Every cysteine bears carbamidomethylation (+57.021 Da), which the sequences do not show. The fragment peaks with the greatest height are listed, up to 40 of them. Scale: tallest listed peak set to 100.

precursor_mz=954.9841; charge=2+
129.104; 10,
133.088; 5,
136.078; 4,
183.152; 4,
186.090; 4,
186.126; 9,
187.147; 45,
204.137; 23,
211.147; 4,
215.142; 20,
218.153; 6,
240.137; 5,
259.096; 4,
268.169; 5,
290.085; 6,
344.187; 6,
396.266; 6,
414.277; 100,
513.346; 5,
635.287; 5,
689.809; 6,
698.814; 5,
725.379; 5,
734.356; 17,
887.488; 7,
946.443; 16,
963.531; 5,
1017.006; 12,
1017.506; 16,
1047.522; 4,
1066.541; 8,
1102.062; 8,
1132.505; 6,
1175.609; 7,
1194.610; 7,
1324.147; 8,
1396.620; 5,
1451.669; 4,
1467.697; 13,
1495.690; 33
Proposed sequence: SFRDEVPDGEYTVPLGK
How sure: 0.90
Alternatives: none close
Formula: C85H129N21O29 | Cleavages seen: 7 of 16 | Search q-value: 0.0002 | Species: Carnobacterium divergens | Measured neutral mass: 1907.954 Da | Order taken from the database: S1-E5, P7-D8, G9-E10, Y11-T12, P14-L15, G16-K17
Fragment matches:
129.104; 10 <y1-H2O>,
133.088; 5 <n/a>,
136.078; 4 <imm Y>,
183.152; 4 <internal-PL-CO>,
186.090; 4 <n/a>,
186.126; 9 <y2-H2O>,
187.147; 45 <n/a>,
204.137; 23 <y2>,
211.147; 4 <internal-PL>,
215.142; 20 <n/a>,
218.153; 6 <n/a>,
240.137; 5 <n/a>,
259.096; 4 <n/a>,
268.169; 5 <internal-PLG>,
290.085; 6 <n/a>,
344.187; 6 <n/a>,
396.266; 6 <y4-H2O>,
414.277; 100 <y4>,
513.346; 5 <y5>,
635.287; 5 <b5>,
689.809; 6 <b12-H2O^2>,
698.814; 5 <b12^2>,
725.379; 5 <n/a>,
734.356; 17 <b6>,
887.488; 7 <n/a>,
946.443; 16 <b8>,
963.531; 5 <y9>,
1017.006; 12 <n/a>,
1017.506; 16 <n/a>,
1047.522; 4 <n/a>,
1066.541; 8 <n/a>,
1102.062; 8 <n/a>,
1132.505; 6 <b10>,
1175.609; 7 <y11>,
1194.610; 7 <n/a>,
1324.147; 8 <n/a>,
1396.620; 5 <b12>,
1451.669; 4 <n/a>,
1467.697; 13 <a13>,
1495.690; 33 <b13>

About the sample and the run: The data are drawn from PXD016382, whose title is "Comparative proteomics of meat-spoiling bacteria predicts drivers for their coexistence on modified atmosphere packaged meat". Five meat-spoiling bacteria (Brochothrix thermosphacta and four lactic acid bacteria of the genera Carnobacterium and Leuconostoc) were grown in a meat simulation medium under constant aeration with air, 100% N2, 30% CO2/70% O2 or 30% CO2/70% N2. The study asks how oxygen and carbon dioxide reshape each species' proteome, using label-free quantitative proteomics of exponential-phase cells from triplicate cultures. Sample conditions: material: bacterial cells; medium: meat simulation medium; time: exponential growth phase. Enzyme used for proteolysis: trypsin. Precursors were fragmented using HCD; instrument: Q Exactive HF-X.